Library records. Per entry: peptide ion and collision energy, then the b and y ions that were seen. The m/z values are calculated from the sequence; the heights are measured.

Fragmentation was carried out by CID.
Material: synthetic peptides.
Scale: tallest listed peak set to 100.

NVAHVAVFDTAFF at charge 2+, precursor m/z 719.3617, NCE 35
313.155	20	y2
384.192	3	y3
485.239	4	y4
521.283	3	b5
527.769	8	b10++
563.288	26	b11++
577.287	1	y10++
592.320	9	b6
600.266	9	y5
612.806	2	y11++
636.822	100	b12++
662.340	5	y12++
691.389	66	b7
747.335	14	y6
838.457	16	b8
846.403	6	y7
917.440	2	y8
953.484	8	b9
1054.532	8	b10
1125.569	55	b11
1224.605	3	y11
1272.637	3	b12

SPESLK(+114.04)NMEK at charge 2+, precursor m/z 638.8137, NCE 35
185.092	5	b2
276.155	12	y2
314.135	22	b3
382.192	2	y5++
401.167	11	b4
407.196	16	y3
435.719	2	b7++
438.734	5	y6++
482.250	4	y7++
501.240	2	b8++
514.251	18	b5
521.239	73	y4
546.771	27	y8++
565.761	5	b9++
595.298	82	y9++
756.389	39	b6
763.377	100	y5
870.432	11	b7
876.461	35	y6
963.493	93	y7
1001.472	19	b8
1092.535	25	y8
1130.515	32	b9

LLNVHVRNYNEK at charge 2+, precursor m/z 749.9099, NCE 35
227.175	4	b2
276.155	4	y2
341.218	24	b3
390.198	11	y3
412.206	14	y6++
416.761	2	b7++
440.287	8	b4
473.783	4	b8++
530.270	16	y8++
553.262	9	y4
555.314	11	b9++
577.346	38	b5
579.804	16	y9++
612.336	40	b10++
636.826	77	y10++
667.305	20	y5
676.414	100	b6
693.368	21	y11++
823.406	68	y6
832.515	15	b7
922.474	45	y7
946.558	12	b8
1059.533	76	y8
1109.621	22	b9
1158.601	11	y9
1223.664	19	b10
1272.644	13	y10
1352.707	13	b11

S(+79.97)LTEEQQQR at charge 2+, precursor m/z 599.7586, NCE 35
175.119	14	y1
280.151	1	y4++
281.090	29	b2
303.178	37	y2
344.672	1	y5++
382.137	34	b3
409.194	6	y6++
431.236	68	y3
459.717	84	y7++
511.180	30	b4
516.259	8	y8++
559.295	100	y4
640.223	30	b5
688.337	90	y5
768.281	22	b6
817.380	86	y6
896.340	16	b7
918.428	61	y7
1024.398	22	b8

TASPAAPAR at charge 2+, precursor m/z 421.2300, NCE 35
173.092	13	b2
175.119	7	y1
260.124	17	b3
291.672	60	y6++
335.188	100	y7++
343.209	39	y3
357.177	4	b4
370.706	2	y8++
428.214	1	b5
485.283	4	y5
499.251	5	b6
582.336	47	y6
667.341	3	b8
669.368	30	y7